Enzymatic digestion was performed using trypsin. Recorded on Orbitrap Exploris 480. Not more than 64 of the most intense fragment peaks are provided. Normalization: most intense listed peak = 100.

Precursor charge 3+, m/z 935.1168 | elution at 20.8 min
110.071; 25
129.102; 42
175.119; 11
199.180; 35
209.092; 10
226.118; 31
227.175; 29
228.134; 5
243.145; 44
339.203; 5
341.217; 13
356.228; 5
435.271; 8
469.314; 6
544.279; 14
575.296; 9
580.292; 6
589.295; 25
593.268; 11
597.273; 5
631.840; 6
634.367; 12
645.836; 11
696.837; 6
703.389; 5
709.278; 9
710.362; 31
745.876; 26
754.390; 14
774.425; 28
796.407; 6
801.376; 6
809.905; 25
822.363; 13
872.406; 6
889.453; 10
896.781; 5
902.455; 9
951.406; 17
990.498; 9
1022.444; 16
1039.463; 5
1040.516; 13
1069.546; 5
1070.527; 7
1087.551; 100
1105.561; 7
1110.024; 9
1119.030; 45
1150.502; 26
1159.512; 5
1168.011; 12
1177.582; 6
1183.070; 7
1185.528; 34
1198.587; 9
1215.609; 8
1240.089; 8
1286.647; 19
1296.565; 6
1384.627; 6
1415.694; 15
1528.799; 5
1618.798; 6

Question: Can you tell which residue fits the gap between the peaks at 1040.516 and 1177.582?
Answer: The difference is 137.066, which corresponds to histidine (H), residue mass 137.059.

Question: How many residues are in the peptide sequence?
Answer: Length: 24 residues.

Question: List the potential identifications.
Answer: ILNKPEDETHLEAQPTDAS[+79.9663]AQFIR - 0.99

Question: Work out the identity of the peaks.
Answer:
- y_1, 175.12
- y_3, 435.27
- y_5, 634.37
- y_7, 872.41
- y_10, 1185.53
- y_10++, 593.27
- y_12, 1384.63
- y_20++, 1168.01
- b_2, 227.18
- b_3, 341.22
- b_4, 469.31
- b_9, 1040.52
- b_10, 1177.58
- b_10++, 589.30
- b_11++, 645.84
- b_12++, 710.36
- b_13++, 745.88
- b_14, 1618.80
- b_14++, 809.91
- y_6-H3PO4, 703.39
- y_7-H3PO4, 774.43
- y_8-H3PO4, 889.45
- y_9-H3PO4, 990.50
- y_10-H3PO4, 1087.55
- y_10-H3PO4++, 544.28
- y_11-H3PO4, 1215.61
- y_11-NH3, 1296.57
- y_12-H3PO4, 1286.65
- y_13-H3PO4, 1415.69
- y_20-H3PO4++, 1119.03
- y_21-H3PO4++, 1183.07
- y_22-H3PO4++, 1240.09
- b_6-H2O++, 339.20
- b_10-H2O++, 580.29
- a_2, 199.18
- parent-H3PO4+++, 902.46
- int QP, 226.12
- int LN, 228.13
- int NK, 243.15
- int LNK, 356.23
- int PEDETH, 709.28
- immonium H, 110.07

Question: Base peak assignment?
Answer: m/z 1087.551 is y_10-H3PO4: the last 10 residues (PTDASAQFIR), charge 1+ after loss of phosphoric acid.

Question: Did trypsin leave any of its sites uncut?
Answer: The peptide contains none.